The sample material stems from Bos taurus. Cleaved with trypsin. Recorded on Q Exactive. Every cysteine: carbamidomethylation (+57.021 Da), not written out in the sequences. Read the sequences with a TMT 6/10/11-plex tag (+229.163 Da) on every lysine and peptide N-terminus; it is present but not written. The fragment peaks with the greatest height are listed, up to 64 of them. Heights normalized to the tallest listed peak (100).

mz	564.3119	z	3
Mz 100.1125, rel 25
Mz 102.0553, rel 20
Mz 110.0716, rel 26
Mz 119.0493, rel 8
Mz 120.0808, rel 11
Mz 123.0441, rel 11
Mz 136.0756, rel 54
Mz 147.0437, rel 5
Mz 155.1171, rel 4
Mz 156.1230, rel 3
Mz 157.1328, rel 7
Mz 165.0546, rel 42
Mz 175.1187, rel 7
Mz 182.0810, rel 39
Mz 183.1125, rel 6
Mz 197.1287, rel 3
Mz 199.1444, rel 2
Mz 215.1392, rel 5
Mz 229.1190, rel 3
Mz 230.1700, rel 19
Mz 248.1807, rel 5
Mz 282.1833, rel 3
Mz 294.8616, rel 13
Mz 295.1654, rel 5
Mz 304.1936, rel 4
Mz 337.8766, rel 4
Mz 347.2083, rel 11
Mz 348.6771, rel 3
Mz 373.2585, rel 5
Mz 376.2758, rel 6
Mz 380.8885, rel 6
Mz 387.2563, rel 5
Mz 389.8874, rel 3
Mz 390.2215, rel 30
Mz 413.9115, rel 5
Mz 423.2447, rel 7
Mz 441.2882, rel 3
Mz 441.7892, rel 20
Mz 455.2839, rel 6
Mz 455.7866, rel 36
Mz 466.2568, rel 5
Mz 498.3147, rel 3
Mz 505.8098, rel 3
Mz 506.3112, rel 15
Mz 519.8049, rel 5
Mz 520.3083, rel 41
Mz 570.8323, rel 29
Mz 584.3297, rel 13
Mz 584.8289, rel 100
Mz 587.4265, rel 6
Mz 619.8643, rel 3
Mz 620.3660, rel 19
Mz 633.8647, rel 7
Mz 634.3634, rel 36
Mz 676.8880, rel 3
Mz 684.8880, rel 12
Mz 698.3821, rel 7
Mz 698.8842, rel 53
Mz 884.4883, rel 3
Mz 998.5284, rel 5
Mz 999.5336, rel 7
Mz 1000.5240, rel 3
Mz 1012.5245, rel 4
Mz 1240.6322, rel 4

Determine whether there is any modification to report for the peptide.
No.

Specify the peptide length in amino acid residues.
It contains 9 residues.

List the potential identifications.
KWHEEVEIY
Chance of being right: 0.99

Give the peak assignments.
{"584.8289": "b5++", "136.0756": "Imm-Y", "698.8842": "b7++", "520.3083": "b4++", "182.0810": "y1+", "455.7866": "b3++", "634.3634": "b6++", "110.0716": "Imm-H", "102.0553": "Imm-E", "230.1700": "tag ion", "587.4265": "b1+", "387.2563": "b2++", "295.1654": "y2+", "229.1190": "EV internal"}

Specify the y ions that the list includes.
y1 and y2.

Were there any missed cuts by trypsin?
1 in total, after K1.